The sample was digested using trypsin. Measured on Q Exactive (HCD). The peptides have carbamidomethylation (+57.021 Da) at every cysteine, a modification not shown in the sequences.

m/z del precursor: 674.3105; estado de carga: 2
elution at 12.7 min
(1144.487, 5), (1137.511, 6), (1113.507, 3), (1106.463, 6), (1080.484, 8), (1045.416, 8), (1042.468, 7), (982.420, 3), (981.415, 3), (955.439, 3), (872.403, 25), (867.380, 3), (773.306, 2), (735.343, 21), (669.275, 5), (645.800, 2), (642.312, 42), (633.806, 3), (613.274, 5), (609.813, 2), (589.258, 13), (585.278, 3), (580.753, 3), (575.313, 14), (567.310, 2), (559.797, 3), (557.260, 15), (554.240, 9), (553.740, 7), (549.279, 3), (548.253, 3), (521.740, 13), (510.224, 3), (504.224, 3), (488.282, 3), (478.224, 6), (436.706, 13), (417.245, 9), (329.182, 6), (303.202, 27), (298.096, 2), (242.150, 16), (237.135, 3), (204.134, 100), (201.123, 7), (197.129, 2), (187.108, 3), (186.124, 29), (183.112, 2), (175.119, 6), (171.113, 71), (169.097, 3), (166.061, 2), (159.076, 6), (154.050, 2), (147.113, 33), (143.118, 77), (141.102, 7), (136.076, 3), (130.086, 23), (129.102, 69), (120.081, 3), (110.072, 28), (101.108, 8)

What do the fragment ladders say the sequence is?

Precursor (2+) at m/z 674.3105: neutral mass 1346.606 Da.

From a start of water plus a proton (19.018), the y ions read from the C-terminal end:
y1 147.113: +128.095 = K
y2 204.134: +57.021 = G
y3 303.202: +99.068 = V
y4 417.245: +114.043 = N
y5 488.282: +71.037 = A
y6 575.313: +87.031 = S
y7 735.343: +160.030 = C(+57.02)
y8 872.403: +137.060 = H
y10 1106.463: +234.060 = perhaps M(+15.99) + S (order unknown)
Final y -> MH+: 241.15 = perhaps L/I + Q (order unknown)

b series, reading in from the N-terminus, initial value a proton (1.007):
b2 171.113: +170.106 = perhaps A + V, or G + L/I (order unknown)
b3 242.150: +71.037 = A
b4 329.182: +87.032 = S
b6 613.274: +284.092 = perhaps H + M(+15.99) (order unknown)
b7 773.306: +160.032 = C(+57.02)
b? 1045.416: +272.110 = a gap, not read here
b? 1144.487: +99.071 = V
Subtracting water and the last b ion from MH+: 185.12 = perhaps G + K (order unknown)

Given the precursor mass, the b ion at 329.182 and the y ion at 872.403 break bonds that are 147.04 apart: M(+15.99)

Reading, N- to C-terminus: <170.106>ASM[Oxidation]HCSANVGK (unresolved stretches are given as masses).

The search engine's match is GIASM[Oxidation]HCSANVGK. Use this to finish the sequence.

The gap of 170.106 is GI, calculated 170.106.
Total: 1346.607 Da calculated, 1346.606 Da from the precursor.

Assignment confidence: 0.99
What each peak is: {"Imm-K": 101.108, "Imm-H": 110.072, "y1-H2O": 129.102, "y1-NH3": 130.086, "a2": 143.118, "y1": 147.113, "AS internal": 159.076, "b2": 171.113, "y2-H2O": 186.124, "y2-NH3": 187.108, "y2": 204.134, "b3": 242.150, "HC internal": 298.096, "y3": 303.202, "b4": 329.182, "y4": 417.245, "y8^2+": 436.706, "y9-CH4SO^2+": 478.224, "y5": 488.282, "y9^2+": 510.224, "y10-CH4SO^2+": 521.740, "b6-CH4SO": 549.279, "y10^2+": 553.740, "y10^2+ iso1": 554.240, "y11-CH4SO^2+": 557.260, "y6": 575.313, "a6": 585.278, "y11^2+": 589.258, "b6": 613.274, "prec-CH4SO^2+": 642.312, "y12^2+": 645.800, "y7": 735.343, "b7": 773.306, "b9-CH4SO": 867.380, "y8": 872.403, "y9-CH4SO": 955.439, "b10-CH4SO": 981.415, "b10-CH4SO iso1": 982.420, "y10-CH4SO": 1042.468, "b10": 1045.416, "b11-CH4SO": 1080.484, "y10": 1106.463, "y11-CH4SO": 1113.507, "b12-CH4SO": 1137.511, "b11": 1144.487}